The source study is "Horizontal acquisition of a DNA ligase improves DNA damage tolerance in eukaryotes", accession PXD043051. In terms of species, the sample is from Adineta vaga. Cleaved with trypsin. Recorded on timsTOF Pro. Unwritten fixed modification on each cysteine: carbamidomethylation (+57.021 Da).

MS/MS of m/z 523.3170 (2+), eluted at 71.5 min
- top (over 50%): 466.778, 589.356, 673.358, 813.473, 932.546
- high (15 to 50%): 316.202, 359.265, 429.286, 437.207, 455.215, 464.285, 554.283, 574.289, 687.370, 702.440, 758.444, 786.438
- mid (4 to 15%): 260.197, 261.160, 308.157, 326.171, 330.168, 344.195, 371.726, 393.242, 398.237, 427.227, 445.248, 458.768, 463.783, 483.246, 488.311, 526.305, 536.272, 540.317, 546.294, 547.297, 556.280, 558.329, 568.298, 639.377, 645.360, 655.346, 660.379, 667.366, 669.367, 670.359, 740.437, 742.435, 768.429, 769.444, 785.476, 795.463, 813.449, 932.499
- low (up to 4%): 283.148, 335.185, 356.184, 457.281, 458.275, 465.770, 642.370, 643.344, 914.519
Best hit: LFT[Dehydrated]LTEVLK
Conf.: fairly confident, 90%
Modified residues: dehydration on T3; Formula: C51H84N10O13; Calculated mass: 1044.6219 Da; Matched intensity: 50%; Order not fixed by the main ion series: L8-K9
Ions assigned: 932.546 y8 | 589.356 y5 | 466.778 y8 2+ | 786.438 b7 | 687.370 b6 | 429.286 a4 | 316.202 a3 | 758.444 a7 | 702.440 y6 | 359.265 y3 | 330.168 internal-TEV | 669.367 b6-H2O | 488.311 y4 | 260.197 y2 | 393.242 y7 2+ | 558.329 b5 | 261.160 b2 | 785.476 y7 | 768.429 b7-H2O | 445.248 internal-FT[Dehydrated]LT | 344.195 b3 | 540.317 b5-H2O | 457.281 b4